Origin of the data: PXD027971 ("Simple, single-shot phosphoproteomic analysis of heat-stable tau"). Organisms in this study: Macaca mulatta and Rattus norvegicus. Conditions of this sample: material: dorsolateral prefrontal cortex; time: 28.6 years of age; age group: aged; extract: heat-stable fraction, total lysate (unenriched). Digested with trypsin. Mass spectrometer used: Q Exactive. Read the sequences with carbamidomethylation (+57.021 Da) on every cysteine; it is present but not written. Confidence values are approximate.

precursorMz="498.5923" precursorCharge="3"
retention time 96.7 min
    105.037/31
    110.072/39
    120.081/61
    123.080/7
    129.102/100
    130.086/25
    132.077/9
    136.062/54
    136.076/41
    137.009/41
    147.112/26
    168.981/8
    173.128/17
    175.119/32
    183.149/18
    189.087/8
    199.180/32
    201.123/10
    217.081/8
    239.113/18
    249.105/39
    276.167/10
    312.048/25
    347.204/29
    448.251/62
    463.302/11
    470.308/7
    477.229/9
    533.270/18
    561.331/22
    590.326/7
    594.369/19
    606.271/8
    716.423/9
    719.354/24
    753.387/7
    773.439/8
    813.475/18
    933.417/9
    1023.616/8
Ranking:
1) FKAADLDGDLTATR (0.90)
PTMs: none
Molecular formula: C64H104N18O23
Mass error: +1.9 ppm
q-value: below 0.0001
Residues whose order the peaks leave open: F1-K2, A4-D5, L6-D9, T11-T13
Peak labels: y1 at 175.119; y4 at 448.251; y5 at 561.331; b2 at 276.167; b3 at 347.204; b5 at 533.270; b9 at 933.417; imm. F at 120.081